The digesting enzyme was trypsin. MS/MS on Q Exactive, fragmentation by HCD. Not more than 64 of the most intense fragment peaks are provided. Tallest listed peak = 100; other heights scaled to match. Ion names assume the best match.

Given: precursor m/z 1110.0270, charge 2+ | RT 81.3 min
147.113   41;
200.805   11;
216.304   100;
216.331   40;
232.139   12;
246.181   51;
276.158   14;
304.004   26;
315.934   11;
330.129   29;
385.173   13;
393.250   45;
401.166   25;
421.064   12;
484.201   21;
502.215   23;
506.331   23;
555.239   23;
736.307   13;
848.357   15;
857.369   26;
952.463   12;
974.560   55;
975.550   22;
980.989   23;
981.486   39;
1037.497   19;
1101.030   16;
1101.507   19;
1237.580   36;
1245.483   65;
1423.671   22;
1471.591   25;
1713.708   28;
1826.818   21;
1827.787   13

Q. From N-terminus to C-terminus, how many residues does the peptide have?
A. Number of residues: 20.

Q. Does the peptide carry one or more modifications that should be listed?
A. Yes, the peptide is modified: acetylation on the N-terminus.

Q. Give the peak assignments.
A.
y1: 147.113
y2: 246.181
y3: 393.250
y4: 506.331
y8: 974.560
y18^2+: 980.989
b3: 330.129
b4: 401.166
b5: 502.215
b12: 1245.483
b14: 1471.591
b14^2+: 736.307
b16: 1713.708
b16^2+: 857.369
b17: 1826.818
b5-18: 484.201
b6-18: 555.239
b16-18^2+: 848.357
prec-18^2+: 1101.030
prec-17^2+: 1101.507
y18^2+ isotope: 981.486

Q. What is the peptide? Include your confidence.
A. [Acetyl]-TDAATANGDDRDPEIELFVK
Probability correct: 99%

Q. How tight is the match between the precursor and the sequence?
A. Theoretical m/z = 1110.0268, thus error = +0.2 ppm.

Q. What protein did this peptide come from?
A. Chloride intracellular channel protein (CLIC5, A0A3Q1MD28), residues 39 to 58.

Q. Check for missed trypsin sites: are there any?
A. 1: after R11.